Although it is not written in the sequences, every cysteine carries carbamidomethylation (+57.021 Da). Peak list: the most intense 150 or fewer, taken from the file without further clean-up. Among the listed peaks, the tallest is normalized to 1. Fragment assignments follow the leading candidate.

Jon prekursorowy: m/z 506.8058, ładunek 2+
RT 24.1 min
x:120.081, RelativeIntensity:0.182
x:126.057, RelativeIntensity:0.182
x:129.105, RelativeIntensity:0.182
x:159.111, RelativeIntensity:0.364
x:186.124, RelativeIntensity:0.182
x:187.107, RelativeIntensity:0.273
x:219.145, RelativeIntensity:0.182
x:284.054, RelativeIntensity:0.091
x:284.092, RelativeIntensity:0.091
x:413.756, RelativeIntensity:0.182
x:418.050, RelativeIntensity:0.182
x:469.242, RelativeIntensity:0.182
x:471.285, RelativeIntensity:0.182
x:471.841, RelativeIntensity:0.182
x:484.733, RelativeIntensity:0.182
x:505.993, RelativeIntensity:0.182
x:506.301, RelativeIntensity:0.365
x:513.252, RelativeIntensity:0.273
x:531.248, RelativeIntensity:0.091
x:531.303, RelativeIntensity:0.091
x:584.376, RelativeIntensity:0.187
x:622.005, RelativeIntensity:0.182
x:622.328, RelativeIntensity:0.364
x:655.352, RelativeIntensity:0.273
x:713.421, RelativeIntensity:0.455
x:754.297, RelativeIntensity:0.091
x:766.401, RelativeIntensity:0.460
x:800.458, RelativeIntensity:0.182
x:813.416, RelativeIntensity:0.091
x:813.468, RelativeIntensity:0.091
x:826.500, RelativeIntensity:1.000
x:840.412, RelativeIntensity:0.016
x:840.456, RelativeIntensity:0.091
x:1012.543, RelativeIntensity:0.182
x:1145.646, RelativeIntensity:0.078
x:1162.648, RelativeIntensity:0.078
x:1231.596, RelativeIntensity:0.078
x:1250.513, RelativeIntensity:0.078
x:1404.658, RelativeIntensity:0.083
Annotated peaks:
159.11  a2+
187.11  b2+
413.76  y7++
471.29  y4+
584.38  y5+
713.42  y6+
826.50  y7+
Assignment: SVLELNLPK [probable, 90%]; alternatively SVLELNIPK [unlikely, 10%]
The I/L forms fit the peaks equally well.
Formula: C46H81N11O14
Calculated mass: 1011.5964 Da
Explained intensity: 34%
Bonds covered: 4 of 8
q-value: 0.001
Order not fixed by the main ion series: S1-V2, N6-K9

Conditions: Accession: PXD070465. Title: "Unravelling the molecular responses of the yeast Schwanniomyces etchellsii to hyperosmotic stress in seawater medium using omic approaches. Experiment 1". Recorded for this sample: organism: Schwanniomyces etchellsii; strain: CECT 11406; material: yeast cells. The sample was digested using trypsin. Which instrument? TripleTOF 6600+.